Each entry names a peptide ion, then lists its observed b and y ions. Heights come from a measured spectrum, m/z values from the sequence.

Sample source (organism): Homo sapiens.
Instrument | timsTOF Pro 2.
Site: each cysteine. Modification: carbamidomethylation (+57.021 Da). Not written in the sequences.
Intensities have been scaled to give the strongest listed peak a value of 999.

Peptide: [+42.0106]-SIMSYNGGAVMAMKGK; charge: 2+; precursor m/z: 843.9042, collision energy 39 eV
243.134  805 b2
332.229  643 y3
374.174  456 b3
461.206  849 b4
463.270  481 y4
534.307  512 y5
624.270  319 b5
665.347  425 y6
738.313  705 b6
764.416  599 y7
795.334  368 b7
835.453  999 y8
852.356  387 b8
892.474  587 y9
923.393  381 b9
949.496  400 y10
1022.461  175 b10
1063.539  656 y11
1224.539  487 b12
1226.602  131 y12
1313.634  425 y13
1355.579  375 b13

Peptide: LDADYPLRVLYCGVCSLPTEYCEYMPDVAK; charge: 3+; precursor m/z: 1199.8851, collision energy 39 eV
529.298  342 y5
578.246  761 b5
660.339  961 y6
660.353  485 b11++
801.844  923 y13++
818.414  247 b14++
823.402  714 y7
981.918  875 y16++
998.487  894 b17++
1097.537  533 b19++
1112.475  638 y9
1139.978  999 y19++
1156.636  504 b10
1162.058  514 b20++
1221.510  580 y20++
1275.538  209 y10
1535.179  228 b25++
1602.682  200 y13

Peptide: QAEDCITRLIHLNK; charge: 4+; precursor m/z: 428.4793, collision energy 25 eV
261.156  784 y2
374.240  843 y3
447.288  999 y7++
497.811  777 y8++
511.299  977 y4
634.369  681 y10++
691.882  584 y11++

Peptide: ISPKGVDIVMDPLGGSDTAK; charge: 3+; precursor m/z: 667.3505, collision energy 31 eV
298.176  199 b3
349.198  398 b7++
405.740  316 b8++
423.222  745 y9++
455.274  229 b9++
480.735  557 y10++
521.257  50 y5
546.255  308 y11++
578.278  231 y6
578.308  278 b11++
582.361  127 b6
595.790  249 y12++
626.834  293 b12++
635.299  604 y7
697.388  440 b7
711.887  196 b14++
748.384  539 y8
810.472  527 b8
845.436  999 y9
851.938  104 y17++
900.464  298 y18++
909.540  485 b9
927.469  221 b19++
943.980  221 y19++
960.463  455 y10
1040.581  199 b10
1091.504  328 y11
1155.608  181 b11
1190.572  199 y12

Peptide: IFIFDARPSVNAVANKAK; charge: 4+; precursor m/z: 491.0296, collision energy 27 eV
261.160  268 b2
346.245  579 y3
351.219  436 y7++
460.288  410 y4
531.325  489 y5
630.393  294 y6
663.386  536 y13++
701.430  468 y7
720.900  631 y14++
794.434  999 y15++
850.976  405 y16++
960.530  342 b8